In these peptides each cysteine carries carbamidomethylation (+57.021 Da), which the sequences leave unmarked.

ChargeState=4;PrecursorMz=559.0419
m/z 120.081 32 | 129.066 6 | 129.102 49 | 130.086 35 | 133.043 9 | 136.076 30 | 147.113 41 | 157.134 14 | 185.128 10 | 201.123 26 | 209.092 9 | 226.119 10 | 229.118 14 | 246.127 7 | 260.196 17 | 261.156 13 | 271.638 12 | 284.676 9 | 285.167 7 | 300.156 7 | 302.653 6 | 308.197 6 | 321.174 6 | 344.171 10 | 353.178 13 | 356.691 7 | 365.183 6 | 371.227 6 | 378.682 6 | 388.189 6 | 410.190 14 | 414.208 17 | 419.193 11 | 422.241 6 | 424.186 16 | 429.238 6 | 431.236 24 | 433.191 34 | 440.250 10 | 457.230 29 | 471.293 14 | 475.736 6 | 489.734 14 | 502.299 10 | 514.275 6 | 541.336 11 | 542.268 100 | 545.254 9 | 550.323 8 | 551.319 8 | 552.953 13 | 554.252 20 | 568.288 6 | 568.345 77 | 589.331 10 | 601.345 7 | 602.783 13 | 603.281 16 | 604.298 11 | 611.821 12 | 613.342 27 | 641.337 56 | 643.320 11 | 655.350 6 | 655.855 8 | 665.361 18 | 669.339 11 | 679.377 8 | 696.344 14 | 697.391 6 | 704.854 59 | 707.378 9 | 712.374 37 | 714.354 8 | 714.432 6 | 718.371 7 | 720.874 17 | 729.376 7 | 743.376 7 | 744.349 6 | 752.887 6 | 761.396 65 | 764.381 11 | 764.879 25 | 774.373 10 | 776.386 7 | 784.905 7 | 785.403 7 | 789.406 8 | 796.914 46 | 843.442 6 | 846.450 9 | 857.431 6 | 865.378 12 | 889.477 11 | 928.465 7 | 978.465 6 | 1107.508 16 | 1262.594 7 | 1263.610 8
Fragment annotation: 147.11 y1+ +K; 260.20 y2+ +L; 502.30 y4+ +NQ; 665.36 y5+ +Y; 611.82 y10++; 669.34 y11++ +D; 704.85 y12++ +A; 761.40 y13++ +L; 796.91 y14++ +A; 846.45 y15++ +V; 285.17 b2+ +RQ; 414.21 b3+ +E; 542.27 b4+ +Q; 271.64 b4++; 641.34 b5+ +V; 321.17 b5++; 712.37 b6+ +A; 356.69 b6++; 655.35 b12++; 720.87 b13++ +M; 784.91 b14++ +Q; 129.10 y1-H2O+; 130.09 y1-NH3+; 371.23 y3-NH3+; 776.39 y6-NH3+; 978.47 y8-NH3+; 489.73 y8-NH3++; 752.89 y13-NH3++; 857.43 b15-H2O++; 514.28 a4+; 613.34 a5+; 157.13 int AL-CO; 185.13 int AL; 300.16 int LAD; 136.08 Imm-Y; 655.86 b12++ isotope; 785.40 b14++ isotope
Proposed peptide: RQEQVALADRAAMQYNQLK
Posterior probability: 99%
Alternatives: none in contention
PTMs: none
Formula: C94H157N31O30S
Precursor error: -2.2 ppm
Share of listed intensity explained: 51%
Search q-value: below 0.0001
Organism: Trichoplusia ni
Order not shown by the fragments: R1-Q2, R10-A12, N16-Q17

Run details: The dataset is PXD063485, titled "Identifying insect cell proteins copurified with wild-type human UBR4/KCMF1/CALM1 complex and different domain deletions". Taxon: Trichoplusia ni. Peptides were produced with trypsin as the protease. Peptides were fragmented with HCD and the spectra were recorded on Orbitrap Exploris 480.